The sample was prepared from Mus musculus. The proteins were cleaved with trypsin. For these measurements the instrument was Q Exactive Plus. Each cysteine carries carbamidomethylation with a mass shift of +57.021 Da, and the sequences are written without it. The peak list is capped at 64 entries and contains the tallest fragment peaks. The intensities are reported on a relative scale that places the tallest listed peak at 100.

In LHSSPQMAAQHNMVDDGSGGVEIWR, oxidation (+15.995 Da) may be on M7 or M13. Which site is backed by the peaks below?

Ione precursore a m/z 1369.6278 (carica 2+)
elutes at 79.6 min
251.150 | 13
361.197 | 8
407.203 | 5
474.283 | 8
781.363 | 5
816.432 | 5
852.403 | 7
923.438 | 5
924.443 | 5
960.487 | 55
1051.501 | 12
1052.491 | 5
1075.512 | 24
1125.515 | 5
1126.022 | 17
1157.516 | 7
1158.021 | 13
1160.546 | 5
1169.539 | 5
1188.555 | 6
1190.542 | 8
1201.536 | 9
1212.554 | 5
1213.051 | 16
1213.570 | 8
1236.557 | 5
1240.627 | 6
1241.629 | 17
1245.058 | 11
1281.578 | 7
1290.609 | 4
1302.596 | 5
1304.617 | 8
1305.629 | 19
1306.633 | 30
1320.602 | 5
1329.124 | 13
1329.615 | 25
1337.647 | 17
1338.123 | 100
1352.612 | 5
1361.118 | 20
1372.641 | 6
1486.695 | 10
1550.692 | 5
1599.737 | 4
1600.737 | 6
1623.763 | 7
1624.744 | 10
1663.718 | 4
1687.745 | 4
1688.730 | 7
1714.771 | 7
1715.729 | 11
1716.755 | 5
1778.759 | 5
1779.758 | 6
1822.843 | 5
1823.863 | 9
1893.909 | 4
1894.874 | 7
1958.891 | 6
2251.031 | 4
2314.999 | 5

The modification lies on M13, hence LHSSPQMAAQHNM[Oxidation]VDDGSGGVEIWR. When tested against b8 at 852.403, b10 at 1051.501 and b11 at 1188.555, the placement at M13 holds and the placement at M7 does not.

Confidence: firm, 99%
Fragment annotation: y2 (361.197); y3 (474.283); y7 (816.432); y9 (960.487); y10 (1075.512); y11 (1190.542); y14 (1550.692); y15 (1687.745); y21 2+ (1157.516); b2 (251.150); b7 (781.363); b8 (852.403); b9 (923.438); b10 (1051.501); b11 (1188.555); b12 (1302.596); b15 (1663.718); b16 (1778.759); y13-CH4SO (1372.641); y14-CH4SO (1486.695); y17-CH4SO (1822.843); y21-CH4SO 2+ (1125.515); b4-H2O (407.203); b15-CH4SO (1599.737); prec-NH3 2+ (1361.118); b9 isotope (924.443); y21 2+ isotope (1158.021); b15-CH4SO isotope (1600.737); b16 isotope (1779.758)